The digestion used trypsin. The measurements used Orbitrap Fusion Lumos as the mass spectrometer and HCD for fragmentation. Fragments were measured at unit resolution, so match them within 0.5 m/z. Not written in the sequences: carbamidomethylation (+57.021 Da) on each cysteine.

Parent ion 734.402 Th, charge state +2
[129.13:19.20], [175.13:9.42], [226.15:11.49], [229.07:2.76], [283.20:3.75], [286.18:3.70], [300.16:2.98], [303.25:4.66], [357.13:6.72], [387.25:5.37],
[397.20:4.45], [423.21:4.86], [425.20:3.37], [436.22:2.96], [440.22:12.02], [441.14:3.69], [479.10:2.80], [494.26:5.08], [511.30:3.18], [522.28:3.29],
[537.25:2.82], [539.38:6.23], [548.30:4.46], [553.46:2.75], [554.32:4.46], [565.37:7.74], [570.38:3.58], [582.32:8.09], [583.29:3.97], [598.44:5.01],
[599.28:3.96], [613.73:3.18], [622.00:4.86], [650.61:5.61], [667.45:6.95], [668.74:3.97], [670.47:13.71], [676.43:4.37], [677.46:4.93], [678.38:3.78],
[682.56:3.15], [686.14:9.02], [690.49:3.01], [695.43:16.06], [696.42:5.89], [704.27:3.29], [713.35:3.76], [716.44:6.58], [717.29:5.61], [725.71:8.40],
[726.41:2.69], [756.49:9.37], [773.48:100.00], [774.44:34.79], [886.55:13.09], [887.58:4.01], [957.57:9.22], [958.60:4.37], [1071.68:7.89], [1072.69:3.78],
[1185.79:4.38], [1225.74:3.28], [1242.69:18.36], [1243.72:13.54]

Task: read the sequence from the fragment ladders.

Precursor m/z = 734.402, charge = 2+, neutral mass = 1466.789 Da.

y ions in order from the C-terminus, measured from water plus a proton (19.018):
y1 175.13: +156.11 = R
y2 303.25: +128.12 = K/Q
y3 440.22: +136.97 = H
y4 539.38: +99.16 = V
y5 676.43: +137.05 = H
y6 773.48: +97.05 = P
y7 886.55: +113.07 = L/I
y8 957.57: +71.02 = A
y9 1071.68: +114.11 = N
y10 1185.79: +114.11 = N
y11 1242.69: +56.90 = G
Step from the last y ion to MH+: 225.11 = a gap that fits K/Q + P (order open)

We read the b series from the N-terminus, starting from a proton (1.007):
b2 226.15: +225.14 = a gap that fits K/Q + P (order open)
b3 283.20: +57.05 = G
b4 397.20: +114.00 = N
b5 511.30: +114.10 = N
b6 582.32: +71.02 = A
b7 695.43: +113.11 = L/I

These singly charged ions give only part of the sequence: {225.14}GNNALPHVH(K/Q)R. L stands for leucine or isoleucine, which have the same mass.

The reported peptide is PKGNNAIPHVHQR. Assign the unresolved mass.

225.14 Da is PK, whose residues add up to 225.148.
Its calculated mass is 1466.785 Da, and the precursor gives 1466.789.

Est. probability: 98%
Fragment annotation:
- y1, 175.13
- b2, 226.15
- b3, 283.20
- y2-NH3, 286.18
- y2, 303.25
- y6++, 387.25
- b4, 397.20
- y3-NH3, 423.21
- y3, 440.22
- y3 isotope, 441.14
- b5-NH3, 494.26
- b5, 511.30
- y4-NH3, 522.28
- y4, 539.38
- a6, 554.32
- b6-NH3, 565.37
- b6, 582.32
- b6 isotope, 583.29
- y11++, 622.00
- a7, 667.45
- y5, 676.43
- b7-H2O, 677.46
- y12++, 686.14
- b7, 695.43
- b7 isotope, 696.42
- p-H2O++, 725.71
- y6-NH3, 756.49
- y6, 773.48
- y6 isotope, 774.44
- y7, 886.55
- y7 isotope, 887.58
- y8, 957.57
- y8 isotope, 958.60
- y9, 1071.68
- y9 isotope, 1072.69
- y10, 1185.79
- y11-NH3, 1225.74
- y11, 1242.69
- y11 isotope, 1243.72